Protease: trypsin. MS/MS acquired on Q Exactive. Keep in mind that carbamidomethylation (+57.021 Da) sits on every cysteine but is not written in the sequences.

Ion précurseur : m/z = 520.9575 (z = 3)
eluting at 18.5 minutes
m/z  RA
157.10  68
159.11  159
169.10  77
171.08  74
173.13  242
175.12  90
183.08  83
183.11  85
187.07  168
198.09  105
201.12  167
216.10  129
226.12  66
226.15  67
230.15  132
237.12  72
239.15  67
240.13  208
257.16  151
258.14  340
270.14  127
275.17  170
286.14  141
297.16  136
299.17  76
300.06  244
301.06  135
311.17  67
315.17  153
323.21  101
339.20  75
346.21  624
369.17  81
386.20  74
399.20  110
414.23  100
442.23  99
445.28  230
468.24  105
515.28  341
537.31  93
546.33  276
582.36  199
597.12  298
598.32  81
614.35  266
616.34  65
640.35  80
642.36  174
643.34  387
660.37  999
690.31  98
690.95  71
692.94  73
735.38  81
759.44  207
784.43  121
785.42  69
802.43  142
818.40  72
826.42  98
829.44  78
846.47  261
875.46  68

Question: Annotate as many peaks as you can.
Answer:
157.10 → int(GV)
173.13 → int(VT-CO)
183.11 → int(VT-H2O)
187.07 → int(EG)
198.09 → int(NT-H2O)
201.12 → int(VT)
216.10 → int(NT)
230.15 → b2
257.16 → y2-H2O
258.14 → b5++
275.17 → y2
286.14 → int(EGV)
297.16 → int(KEG-H2O)
299.17 → int(VAQ)
315.17 → int(KEG)
346.21 → y3
386.20 → int(NTVA)
414.23 → int(KEGV)
445.28 → y4
515.28 → b5
546.33 → y5
614.35 → b6
642.36 → y6-H2O
643.34 → y6-NH3
660.37 → y6
759.44 → y7
784.43 → b8-H2O
802.43 → b8
829.44 → y8-NH3
846.47 → y8

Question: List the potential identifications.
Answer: {"TKEGVVTSVNTVAQK": 0.99}

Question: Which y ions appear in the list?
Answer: y2, y3, y4, y5, y6, y7 and y8.

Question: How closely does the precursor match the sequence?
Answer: Theory gives m/z 520.9579; the error is then -0.8 ppm.

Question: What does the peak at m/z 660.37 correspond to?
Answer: m/z 660.37 is identified as y6, representing the last 6 residues (NTVAQK), charge 1+.